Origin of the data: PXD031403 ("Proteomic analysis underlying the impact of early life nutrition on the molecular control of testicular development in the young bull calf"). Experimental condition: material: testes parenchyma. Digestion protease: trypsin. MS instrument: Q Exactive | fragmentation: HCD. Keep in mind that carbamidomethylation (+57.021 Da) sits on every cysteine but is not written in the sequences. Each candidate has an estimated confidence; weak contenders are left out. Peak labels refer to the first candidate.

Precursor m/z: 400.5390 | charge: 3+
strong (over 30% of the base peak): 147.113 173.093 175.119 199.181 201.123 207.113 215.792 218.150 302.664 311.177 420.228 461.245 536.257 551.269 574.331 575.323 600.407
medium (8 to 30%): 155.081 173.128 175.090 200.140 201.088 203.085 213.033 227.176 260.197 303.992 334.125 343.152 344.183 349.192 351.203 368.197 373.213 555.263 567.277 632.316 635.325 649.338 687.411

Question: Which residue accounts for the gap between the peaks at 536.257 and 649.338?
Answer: Difference 113.081, in line with leucine or isoleucine (L/I) (residue mass 113.084).

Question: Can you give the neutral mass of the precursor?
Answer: The value is 1198.595 Da, the product of (m/z − 1.00728) and 3.

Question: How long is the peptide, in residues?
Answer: Residue count: 11.

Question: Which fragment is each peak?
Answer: 147.113 = y1; 200.140 = y2-H2O; 201.123 = y2-NH3; 218.150 = y2; 334.125 = int. MAM; 349.192 = y3; 420.228 = y4; 536.257 = b5; 551.269 = y5; 632.316 = b6-NH3; 649.338 = b6

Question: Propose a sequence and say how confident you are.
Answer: VAHNNLMAMAK [0.99]

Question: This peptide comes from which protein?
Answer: Complement C4 (C4, P01030), residues 1209 to 1219 (other genes whose proteins hold it: 1).

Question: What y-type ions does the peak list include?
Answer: y1, y2, y3, y4 and y5.

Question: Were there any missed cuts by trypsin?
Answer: No, none.